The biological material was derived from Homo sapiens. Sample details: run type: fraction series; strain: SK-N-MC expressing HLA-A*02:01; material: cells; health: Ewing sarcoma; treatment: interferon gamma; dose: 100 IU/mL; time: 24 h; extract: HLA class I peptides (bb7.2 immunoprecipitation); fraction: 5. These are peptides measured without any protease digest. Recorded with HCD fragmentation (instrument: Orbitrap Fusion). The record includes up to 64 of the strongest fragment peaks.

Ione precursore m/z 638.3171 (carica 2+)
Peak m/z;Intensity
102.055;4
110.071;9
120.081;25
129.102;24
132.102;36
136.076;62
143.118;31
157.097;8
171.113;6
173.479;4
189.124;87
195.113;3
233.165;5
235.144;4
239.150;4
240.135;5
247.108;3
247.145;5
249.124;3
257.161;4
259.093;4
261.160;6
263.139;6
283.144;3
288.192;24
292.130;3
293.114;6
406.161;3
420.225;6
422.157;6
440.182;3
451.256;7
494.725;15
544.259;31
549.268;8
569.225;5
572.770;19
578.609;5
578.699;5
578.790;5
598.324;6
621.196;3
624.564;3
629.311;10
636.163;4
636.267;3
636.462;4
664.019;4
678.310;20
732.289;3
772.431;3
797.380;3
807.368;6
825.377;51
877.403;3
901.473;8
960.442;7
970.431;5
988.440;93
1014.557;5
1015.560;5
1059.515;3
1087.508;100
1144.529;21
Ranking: {"KQYEEFYVGL": "secure, 99%"}
Formula: C61H86N12O18 | Theoretical neutral mass: 1274.6183 Da | Error: +1.1 ppm | Matched intensity: 85% | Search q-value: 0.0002 | Protein match: DNA replication licensing factor MCM3 (MCM3, P25205) | Taxon: Homo sapiens | Measured neutral mass: 1274.620 Da | Residues the ladder does not order: K1-Q2
Assignments: y1+ (132.102); y2+ (189.124); y3+ (288.192); y4+ (451.256); y5+ (598.324); b2+ (257.161); b3+ (420.225); b4+ (549.268); b5+ (678.310); b6+ (825.377); b7+ (988.440); b7++ (494.725); b8+ (1087.508); b8++ (544.259); b9+ (1144.529); b9++ (572.770); y2-H2O+ (171.113); b2-H2O+ (239.150); b2-NH3+ (240.135); b6-H2O+ (807.368); b7-H2O+ (970.431); a6+ (797.380); a7+ (960.442); a8+ (1059.515); p-H2O++ (629.311); int. VG-CO (129.102); int. VG (157.097); int. YV-CO (235.144); int. EE (259.093); int. YV (263.139); int. QY (292.130); int. YE (293.114); int. EEF (406.161); int. YEE (422.157); int. EFY (440.182); int. YEEF (569.225); imm. E (102.055); imm. F (120.081); imm. Y (136.076)